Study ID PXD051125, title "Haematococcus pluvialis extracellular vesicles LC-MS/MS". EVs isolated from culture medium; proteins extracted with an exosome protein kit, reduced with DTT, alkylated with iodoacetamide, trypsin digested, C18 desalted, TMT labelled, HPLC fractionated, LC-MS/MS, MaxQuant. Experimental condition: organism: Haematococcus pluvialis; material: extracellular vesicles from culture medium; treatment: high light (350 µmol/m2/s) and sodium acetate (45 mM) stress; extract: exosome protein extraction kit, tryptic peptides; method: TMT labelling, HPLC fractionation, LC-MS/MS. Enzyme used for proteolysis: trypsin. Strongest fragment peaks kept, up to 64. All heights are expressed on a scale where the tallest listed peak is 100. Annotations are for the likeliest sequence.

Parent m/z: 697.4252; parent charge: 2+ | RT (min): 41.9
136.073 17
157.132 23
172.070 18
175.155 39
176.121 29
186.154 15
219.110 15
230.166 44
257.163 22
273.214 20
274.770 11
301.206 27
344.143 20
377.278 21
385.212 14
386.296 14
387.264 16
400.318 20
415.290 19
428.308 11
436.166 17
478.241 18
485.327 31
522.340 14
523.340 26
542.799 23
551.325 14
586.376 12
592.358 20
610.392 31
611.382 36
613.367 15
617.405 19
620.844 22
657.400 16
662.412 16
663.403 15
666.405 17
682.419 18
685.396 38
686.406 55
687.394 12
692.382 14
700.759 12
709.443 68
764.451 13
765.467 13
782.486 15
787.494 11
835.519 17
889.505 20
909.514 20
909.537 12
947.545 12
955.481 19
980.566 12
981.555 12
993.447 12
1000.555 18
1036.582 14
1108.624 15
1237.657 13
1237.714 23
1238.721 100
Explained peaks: 709.443 -> y4, 685.396 -> b5, 485.327 -> b3, 301.206 -> b1, 523.340 -> y2, 592.358 -> y3-18, 909.514 -> y6, 273.214 -> a1, 1000.555 -> b8-18, 386.296 -> a2, 980.566 -> y7
Ranking: {"[TMT6plex]-ALAEAVSFK[TMT6plex]": 0.95}
Mods: a TMT 6/10/11-plex tag on the N-terminus and a TMT 6/10/11-plex tag on K9
Elemental formula: C59[13C]8H110N12[15N]2O17
Share of listed intensity explained: 21%
Cleavages seen: 5 of 8
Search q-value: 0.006
Order taken from the database: E4-A5, V6-S7, F8-K9